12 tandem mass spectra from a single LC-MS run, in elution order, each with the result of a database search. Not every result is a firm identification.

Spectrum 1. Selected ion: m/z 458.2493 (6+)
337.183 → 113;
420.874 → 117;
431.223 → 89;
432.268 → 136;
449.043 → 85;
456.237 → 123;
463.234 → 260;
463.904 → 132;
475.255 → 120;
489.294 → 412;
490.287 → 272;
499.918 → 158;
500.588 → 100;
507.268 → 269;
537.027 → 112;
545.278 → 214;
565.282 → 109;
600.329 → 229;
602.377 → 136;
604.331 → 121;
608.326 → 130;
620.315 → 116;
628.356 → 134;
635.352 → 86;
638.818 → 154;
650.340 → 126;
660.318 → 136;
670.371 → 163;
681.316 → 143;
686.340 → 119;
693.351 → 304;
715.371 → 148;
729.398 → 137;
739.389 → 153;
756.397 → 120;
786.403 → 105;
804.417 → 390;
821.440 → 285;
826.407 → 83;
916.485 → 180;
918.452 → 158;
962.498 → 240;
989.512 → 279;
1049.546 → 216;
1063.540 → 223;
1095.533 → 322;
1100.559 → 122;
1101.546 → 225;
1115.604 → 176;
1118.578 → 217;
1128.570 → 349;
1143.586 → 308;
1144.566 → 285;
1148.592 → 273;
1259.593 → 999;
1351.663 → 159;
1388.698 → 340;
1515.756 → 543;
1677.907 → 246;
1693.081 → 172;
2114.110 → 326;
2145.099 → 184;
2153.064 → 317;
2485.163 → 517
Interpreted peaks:
432.268  y4
489.294  y5
602.377  y6
962.498  y16 2+
565.282  b4
693.351  b5
821.440  b6
1144.566  b8
1259.593  b9
463.234  b10 3+
1515.756  b11
1128.570  b17 2+
670.371  y12-H2O 2+
804.417  b6-NH3
989.512  b7-H2O
1063.540  b16-NH3 2+
1148.592  b18-NH3 2+
Proposed peptide: HRRDQKWHDKQYKKAHLGTALK
Estimated confidence: 0.90
PTMs: none; Formula: C122H194N42O31; Protein: Small ribosomal subunit protein uS12 (RPS23, P62266); Organism: Homo sapiens; Order taken from the database: H1-D4, W7-H8, Y12-H16, T19-K22

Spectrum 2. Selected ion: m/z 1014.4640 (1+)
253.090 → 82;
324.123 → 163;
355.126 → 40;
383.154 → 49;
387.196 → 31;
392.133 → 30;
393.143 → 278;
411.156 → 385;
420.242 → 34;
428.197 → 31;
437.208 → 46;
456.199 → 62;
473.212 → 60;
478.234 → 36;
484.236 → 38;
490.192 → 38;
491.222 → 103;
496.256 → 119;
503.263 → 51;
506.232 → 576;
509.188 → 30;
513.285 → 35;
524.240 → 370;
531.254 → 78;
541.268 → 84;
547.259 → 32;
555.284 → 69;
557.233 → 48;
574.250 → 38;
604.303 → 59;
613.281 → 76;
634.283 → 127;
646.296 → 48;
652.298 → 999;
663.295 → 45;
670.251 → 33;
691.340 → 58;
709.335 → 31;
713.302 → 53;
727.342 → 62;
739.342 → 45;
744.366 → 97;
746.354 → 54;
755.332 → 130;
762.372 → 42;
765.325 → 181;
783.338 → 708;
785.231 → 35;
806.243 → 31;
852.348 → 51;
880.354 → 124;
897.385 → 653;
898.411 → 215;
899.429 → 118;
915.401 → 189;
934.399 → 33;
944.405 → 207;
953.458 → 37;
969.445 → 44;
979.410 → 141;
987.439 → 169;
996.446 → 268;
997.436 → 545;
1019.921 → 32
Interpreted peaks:
491.222  y4
604.303  y5
691.340  y6
762.372  y7
899.429  y8
253.090  b2
324.123  b3
411.156  b4
524.240  b5
652.298  b6
783.338  b7
897.385  b8
473.212  y4-H2O
744.366  y7-H2O
393.143  b4-H2O
506.232  b5-H2O
634.283  b6-H2O
765.325  b7-H2O
880.354  b8-NH3
755.332  a7
996.446  prec-H2O
997.436  prec-NH3
Proposed peptide: DHASIQMNV
Estimated confidence: 0.99
PTMs: none; Formula: C41H67N13O15S; Protein: Small ribosomal subunit protein eS21 (RPS21, P63220); Organism: Homo sapiens; Order taken from the database: none

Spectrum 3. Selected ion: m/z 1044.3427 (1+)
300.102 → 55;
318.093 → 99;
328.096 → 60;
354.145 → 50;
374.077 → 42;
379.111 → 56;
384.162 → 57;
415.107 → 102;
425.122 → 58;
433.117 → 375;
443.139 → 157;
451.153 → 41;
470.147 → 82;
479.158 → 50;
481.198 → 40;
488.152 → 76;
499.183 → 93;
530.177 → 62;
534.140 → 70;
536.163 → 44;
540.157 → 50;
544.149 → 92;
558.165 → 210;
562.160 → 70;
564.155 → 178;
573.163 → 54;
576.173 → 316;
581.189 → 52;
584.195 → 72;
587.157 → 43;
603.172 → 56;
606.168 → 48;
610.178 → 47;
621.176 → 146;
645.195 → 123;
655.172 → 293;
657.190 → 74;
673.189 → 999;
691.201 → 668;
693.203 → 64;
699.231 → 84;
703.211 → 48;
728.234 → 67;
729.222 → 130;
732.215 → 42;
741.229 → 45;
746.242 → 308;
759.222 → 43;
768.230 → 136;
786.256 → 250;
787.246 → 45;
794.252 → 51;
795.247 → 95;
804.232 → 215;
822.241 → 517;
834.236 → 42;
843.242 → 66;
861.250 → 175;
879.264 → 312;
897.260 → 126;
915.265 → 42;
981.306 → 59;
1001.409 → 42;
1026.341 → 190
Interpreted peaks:
354.145  y3
584.195  y5
699.231  y6
786.256  y7
576.173  b5
691.201  b6
822.241  b7
879.264  b8
451.153  y4-H2O
443.139  b4-H2O
558.165  b5-H2O
673.189  b6-H2O
804.232  b7-H2O
861.250  b8-H2O
794.252  a7
1026.341  prec-H2O
318.093  int(SDD)
433.117  int(SDDD)
787.246  y7 iso1
Proposed peptide: EESDDDMGF
Estimated confidence: 0.99
PTMs: none; Formula: C41H57N9O21S; Order taken from the database: none

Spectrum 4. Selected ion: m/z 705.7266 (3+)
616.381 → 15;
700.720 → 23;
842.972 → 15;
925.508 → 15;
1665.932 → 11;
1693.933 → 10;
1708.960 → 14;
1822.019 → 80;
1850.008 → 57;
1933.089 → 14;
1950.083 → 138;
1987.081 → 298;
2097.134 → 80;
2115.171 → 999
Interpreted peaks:
616.381  y10 2+
1850.008  y16
925.508  y16 2+
1987.081  y17
1708.960  b15
1822.019  b16
1950.083  b17
842.972  y15-H2O 2+
1933.089  b17-NH3
2115.171  prec
Proposed peptide: KHFELGGDKKRKGQVIQF
Estimated confidence: 0.90
PTMs: none; Formula: C96H155N29O25; Order taken from the database: F3-D8, K9-V15

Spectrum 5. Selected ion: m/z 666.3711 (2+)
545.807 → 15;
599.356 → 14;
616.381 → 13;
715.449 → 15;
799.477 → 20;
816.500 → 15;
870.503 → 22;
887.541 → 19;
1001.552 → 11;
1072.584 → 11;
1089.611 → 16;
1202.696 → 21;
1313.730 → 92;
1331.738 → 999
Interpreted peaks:
616.381  y5
715.449  y6
816.500  y7
887.541  y8
1089.611  y10
1202.696  y11
1001.552  b10
599.356  y5-NH3
799.477  y7-NH3
870.503  y8-NH3
1072.584  y10-NH3
1331.738  prec
Proposed peptide: EIAMATVTALRR
Estimated confidence: 0.90
PTMs: none; Formula: C56H102N18O17S; Order taken from the database: A3-M4, T8-L10

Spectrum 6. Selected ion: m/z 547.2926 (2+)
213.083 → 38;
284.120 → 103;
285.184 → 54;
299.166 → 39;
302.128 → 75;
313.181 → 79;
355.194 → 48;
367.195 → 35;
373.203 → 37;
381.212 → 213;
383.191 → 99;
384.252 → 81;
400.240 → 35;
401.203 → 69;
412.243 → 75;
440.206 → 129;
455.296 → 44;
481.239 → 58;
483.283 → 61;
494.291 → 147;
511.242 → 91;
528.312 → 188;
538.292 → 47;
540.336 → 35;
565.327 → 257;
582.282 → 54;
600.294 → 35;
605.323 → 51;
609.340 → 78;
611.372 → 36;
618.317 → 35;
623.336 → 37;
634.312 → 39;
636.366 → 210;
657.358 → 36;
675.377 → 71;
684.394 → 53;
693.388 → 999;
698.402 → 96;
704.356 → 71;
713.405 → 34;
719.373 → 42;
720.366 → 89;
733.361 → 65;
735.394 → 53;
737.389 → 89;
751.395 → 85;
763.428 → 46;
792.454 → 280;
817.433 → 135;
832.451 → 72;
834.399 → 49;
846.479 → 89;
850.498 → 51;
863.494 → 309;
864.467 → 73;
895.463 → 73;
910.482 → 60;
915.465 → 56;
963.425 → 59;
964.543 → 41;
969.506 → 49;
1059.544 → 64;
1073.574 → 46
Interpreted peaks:
381.212  y3
494.291  y4
565.327  y5
636.366  y6
693.388  y7
792.454  y8
863.494  y9
964.543  y10
302.128  b3
401.203  b4
600.294  b7
675.377  y7-H2O
846.479  y9-NH3
213.083  b2-H2O
284.120  b3-H2O
383.191  b4-H2O
440.206  b5-H2O
511.242  b6-H2O
582.282  b7-H2O
412.243  b9-H2O 2+
910.482  b10-H2O
373.203  a4
538.292  prec-H2O 2+
299.166  int(AVGA)
313.181  int(GAAI)
384.252  int(AAIK)
Proposed peptide: ETAVGAAIKSF
Estimated confidence: 0.99
PTMs: none; Formula: C49H80N12O16; Protein: UTP--glucose-1-phosphate uridylyltransferase (UGP2, Q16851); Organism: Homo sapiens; Order taken from the database: K9-F11

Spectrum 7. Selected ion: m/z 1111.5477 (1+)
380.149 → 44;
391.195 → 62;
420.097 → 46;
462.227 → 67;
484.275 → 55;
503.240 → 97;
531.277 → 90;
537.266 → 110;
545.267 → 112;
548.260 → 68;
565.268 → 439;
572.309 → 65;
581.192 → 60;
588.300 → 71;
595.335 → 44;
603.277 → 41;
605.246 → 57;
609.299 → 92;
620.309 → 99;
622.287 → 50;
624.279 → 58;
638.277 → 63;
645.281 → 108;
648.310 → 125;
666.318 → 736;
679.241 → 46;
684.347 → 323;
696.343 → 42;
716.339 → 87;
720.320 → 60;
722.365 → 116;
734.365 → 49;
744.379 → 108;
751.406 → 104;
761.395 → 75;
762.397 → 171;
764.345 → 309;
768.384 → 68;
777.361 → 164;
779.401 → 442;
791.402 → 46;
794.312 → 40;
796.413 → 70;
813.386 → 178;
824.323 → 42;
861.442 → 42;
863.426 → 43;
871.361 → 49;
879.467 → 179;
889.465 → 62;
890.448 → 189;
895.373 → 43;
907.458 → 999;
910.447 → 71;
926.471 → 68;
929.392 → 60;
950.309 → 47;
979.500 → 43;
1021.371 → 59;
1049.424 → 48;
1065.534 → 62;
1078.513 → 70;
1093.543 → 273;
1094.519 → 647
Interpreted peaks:
684.347  y5
813.386  y6
926.471  y7
565.268  b5
666.318  b6
779.401  b7
907.458  b8
979.500  y8-H2O
648.310  b6-H2O
761.395  b7-H2O
751.406  a7
879.467  a8
1093.543  prec-H2O
1094.519  prec-NH3
Proposed peptide: NAIEHTLQW
Estimated confidence: 0.99
PTMs: none; Formula: C50H74N14O15; Protein: Ubiquitin-like modifier-activating enzyme 1 (UBA1, P22314); Organism: Homo sapiens; Order taken from the database: N1-A2

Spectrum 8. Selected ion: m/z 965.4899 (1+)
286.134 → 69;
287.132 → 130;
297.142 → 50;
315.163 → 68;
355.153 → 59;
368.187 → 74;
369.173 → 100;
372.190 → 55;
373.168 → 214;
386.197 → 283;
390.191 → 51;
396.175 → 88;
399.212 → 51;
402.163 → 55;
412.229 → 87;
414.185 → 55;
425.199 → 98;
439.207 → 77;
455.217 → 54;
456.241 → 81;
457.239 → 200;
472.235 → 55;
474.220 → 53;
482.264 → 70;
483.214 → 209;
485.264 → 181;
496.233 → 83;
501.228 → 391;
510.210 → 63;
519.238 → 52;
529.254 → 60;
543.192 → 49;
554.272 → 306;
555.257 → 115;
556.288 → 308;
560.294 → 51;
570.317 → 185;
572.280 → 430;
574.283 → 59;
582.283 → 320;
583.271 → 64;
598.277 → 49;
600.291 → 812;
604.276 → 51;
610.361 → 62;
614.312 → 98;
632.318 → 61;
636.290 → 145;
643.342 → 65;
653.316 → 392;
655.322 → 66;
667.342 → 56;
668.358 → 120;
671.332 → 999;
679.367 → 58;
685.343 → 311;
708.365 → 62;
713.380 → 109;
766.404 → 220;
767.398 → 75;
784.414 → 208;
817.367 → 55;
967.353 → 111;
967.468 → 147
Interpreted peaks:
286.134  b3
373.168  b4
501.228  b5
600.291  b6
671.332  b7
784.414  b8
355.153  b4-H2O
483.214  b5-H2O
582.283  b6-H2O
583.271  b6-NH3
653.316  b7-H2O
766.404  b8-H2O
767.398  b8-NH3
643.342  a7
287.132  int(ASQ)
315.163  int(SQV)
386.197  int(VASQ)
Proposed peptide: DVASQVALY
Estimated confidence: 0.99
PTMs: none; Formula: C43H68N10O15; Protein: mRNA-decapping enzyme 1B (DCP1B, Q8IZD4); Organism: Homo sapiens; Order taken from the database: D1-A3

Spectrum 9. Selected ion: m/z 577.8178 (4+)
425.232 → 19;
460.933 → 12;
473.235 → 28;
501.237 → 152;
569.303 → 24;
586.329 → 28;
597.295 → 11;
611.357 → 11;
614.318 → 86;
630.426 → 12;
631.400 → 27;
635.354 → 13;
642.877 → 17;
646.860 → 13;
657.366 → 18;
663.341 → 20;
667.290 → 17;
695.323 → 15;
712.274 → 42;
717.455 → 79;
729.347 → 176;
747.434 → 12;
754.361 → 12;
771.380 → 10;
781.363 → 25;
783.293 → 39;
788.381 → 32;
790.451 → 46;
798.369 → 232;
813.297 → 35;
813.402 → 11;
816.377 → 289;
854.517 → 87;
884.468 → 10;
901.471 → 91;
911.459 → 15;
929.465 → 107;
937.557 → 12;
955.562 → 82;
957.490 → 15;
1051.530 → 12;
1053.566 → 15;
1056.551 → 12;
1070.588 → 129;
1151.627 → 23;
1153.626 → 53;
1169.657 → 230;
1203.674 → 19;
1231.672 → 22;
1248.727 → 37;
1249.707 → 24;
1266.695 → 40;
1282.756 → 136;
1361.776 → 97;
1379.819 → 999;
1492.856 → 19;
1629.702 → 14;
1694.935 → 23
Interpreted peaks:
630.426  y5
717.455  y6
854.517  y7
955.562  y8
1070.588  y9
1169.657  y10
1282.756  y11
1492.856  y13
790.451  y14 2+
1694.935  y15
501.237  b4
614.318  b5
729.347  b6
816.377  b7
929.465  b8
937.557  y8-H2O
1053.566  y9-NH3
1151.627  y10-H2O
1361.776  y12-H2O
597.295  b5-NH3
798.369  b7-H2O
911.459  b8-H2O
586.329  a5
788.381  a7
901.471  a8
425.232  int(PLVD)
663.341  int(PLVDTH)
Proposed peptide: RETNLDSLPLVDTHSKRTLL
Estimated confidence: 0.99
PTMs: none; Formula: C99H170N30O33; Protein: Vimentin (VIM, P08670); Organism: Homo sapiens; Order taken from the database: R1-N4, K16-L20

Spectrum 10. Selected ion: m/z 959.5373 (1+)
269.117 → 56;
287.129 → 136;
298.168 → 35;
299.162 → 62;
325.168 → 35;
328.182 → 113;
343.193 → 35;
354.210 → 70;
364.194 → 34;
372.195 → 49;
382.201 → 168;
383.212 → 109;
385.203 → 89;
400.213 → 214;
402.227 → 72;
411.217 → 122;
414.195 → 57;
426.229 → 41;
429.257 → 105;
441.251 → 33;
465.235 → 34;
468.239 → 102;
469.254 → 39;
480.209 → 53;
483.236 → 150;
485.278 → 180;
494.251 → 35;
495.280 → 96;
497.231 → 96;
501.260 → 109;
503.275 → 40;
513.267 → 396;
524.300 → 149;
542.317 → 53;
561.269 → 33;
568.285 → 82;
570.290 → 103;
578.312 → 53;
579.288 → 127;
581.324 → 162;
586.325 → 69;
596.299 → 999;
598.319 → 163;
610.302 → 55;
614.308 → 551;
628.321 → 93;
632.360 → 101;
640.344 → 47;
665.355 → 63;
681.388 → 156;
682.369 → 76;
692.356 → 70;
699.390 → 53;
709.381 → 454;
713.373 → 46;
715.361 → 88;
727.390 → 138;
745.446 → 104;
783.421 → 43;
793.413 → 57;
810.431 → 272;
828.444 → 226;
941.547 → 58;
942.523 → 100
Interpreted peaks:
632.360  y6
745.446  y7
328.182  b3
385.203  b4
513.267  b5
614.308  b6
727.390  b7
828.444  b8
429.257  y4-H2O
596.299  b6-H2O
709.381  b7-H2O
810.431  b8-H2O
699.390  a7
941.547  prec-H2O
942.523  prec-NH3
287.129  int(GQT)
343.193  int(QTI)
400.213  int(IGQT)
Proposed peptide: DVIGQTITI
Estimated confidence: 0.99
PTMs: none; Formula: C42H74N10O15; Protein: Pre-mRNA 3'-end-processing factor FIP1 (FIP1L1, Q6UN15); Organism: Homo sapiens; Order taken from the database: D1-V2

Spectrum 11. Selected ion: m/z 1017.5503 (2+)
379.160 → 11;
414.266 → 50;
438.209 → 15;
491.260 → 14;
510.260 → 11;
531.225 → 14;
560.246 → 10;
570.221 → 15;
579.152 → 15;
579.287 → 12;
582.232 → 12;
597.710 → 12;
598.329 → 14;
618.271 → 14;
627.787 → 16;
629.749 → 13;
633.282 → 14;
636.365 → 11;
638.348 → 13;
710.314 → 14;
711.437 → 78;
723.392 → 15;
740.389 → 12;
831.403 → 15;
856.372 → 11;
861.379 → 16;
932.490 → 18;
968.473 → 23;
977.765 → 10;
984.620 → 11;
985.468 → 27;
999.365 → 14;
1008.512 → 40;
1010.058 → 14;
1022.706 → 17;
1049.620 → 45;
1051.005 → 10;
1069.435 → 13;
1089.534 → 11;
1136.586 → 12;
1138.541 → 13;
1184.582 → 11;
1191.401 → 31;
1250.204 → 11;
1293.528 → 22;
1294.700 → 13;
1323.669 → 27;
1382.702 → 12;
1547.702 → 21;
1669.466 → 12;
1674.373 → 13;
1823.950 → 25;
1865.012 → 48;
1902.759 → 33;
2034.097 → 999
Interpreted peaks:
414.266  y4
711.437  y7
1049.620  y11
1294.700  y14
932.490  y20 2+
740.389  b8
985.468  b11
1323.669  b15
2034.097  prec
Proposed peptide: LGPNTGLSGGMPGALPSLPGKI
Estimated confidence: 0.60

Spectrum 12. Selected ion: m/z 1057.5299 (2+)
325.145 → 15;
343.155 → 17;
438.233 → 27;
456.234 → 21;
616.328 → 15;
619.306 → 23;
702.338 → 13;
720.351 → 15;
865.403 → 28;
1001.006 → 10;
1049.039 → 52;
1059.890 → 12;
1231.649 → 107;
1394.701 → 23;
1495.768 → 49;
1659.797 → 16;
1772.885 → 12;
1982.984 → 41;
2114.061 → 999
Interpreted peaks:
1231.649  y10
616.328  y10 2+
1394.701  y11
1495.768  y12
1001.006  y17 2+
343.155  b4
456.234  b5
619.306  b6
720.351  b7
1982.984  b17
325.145  b4-H2O
438.233  b5-H2O
702.338  b7-H2O
865.403  b8-H2O
1049.039  prec-NH3 2+
2114.061  prec
Proposed peptide: [Acetyl]-AAGTLYTYPENWRAFKAL
Estimated confidence: 0.90
PTMs: acetylation on the N-terminus; Formula: C100H144N24O27; Protein: Elongation factor 1-gamma (EEF1G, P26641); Organism: Homo sapiens; Order taken from the database: A2-T4, P9-A17

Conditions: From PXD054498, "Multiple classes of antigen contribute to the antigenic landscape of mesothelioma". In terms of species, the sample is from Homo sapiens. Experimental condition: material: pleural effusion cells; clinical group: epithelioid malignant pleural mesothelioma; extract: HLA class I peptides (W6/32 immunoprecipitation). Data were acquired on peptides that had not been treated with a protease. The instrument in this experiment was Bruker Daltonics timsTOF series.